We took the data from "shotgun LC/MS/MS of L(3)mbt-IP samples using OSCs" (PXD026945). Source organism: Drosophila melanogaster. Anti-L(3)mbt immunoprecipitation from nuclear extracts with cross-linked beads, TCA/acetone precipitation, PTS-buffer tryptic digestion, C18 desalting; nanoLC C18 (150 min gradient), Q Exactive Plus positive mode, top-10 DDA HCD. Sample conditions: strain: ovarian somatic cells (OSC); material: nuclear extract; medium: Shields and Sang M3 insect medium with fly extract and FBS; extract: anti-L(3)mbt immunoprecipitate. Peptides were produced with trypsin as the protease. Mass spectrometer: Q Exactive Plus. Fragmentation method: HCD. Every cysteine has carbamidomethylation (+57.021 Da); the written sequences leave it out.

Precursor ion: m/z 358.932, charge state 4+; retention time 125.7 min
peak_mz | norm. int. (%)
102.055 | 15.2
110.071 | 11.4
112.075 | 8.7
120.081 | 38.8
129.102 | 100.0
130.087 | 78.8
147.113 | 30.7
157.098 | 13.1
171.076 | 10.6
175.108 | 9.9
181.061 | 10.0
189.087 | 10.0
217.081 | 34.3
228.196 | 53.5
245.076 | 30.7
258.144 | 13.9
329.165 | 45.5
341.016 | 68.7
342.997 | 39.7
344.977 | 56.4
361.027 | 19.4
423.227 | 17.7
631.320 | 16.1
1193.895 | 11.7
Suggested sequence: TTDENLKAHFEK (confidence 90%)
Calculated mass: 1431.6994 Da; Matched intensity: 45%; Neutral mass: 1431.699 Da; Stretches of unproven order: T1-K7, A8-H9, F10-E11
Annotation: 147.113 is y1; 423.227 is y3; 631.320 is y5; 129.102 is y1-H2O; 130.087 is y1-NH3; 258.144 is y2-H2O; 175.108 is a2; 102.055 is imm. E; 110.071 is imm. H; 120.081 is imm. F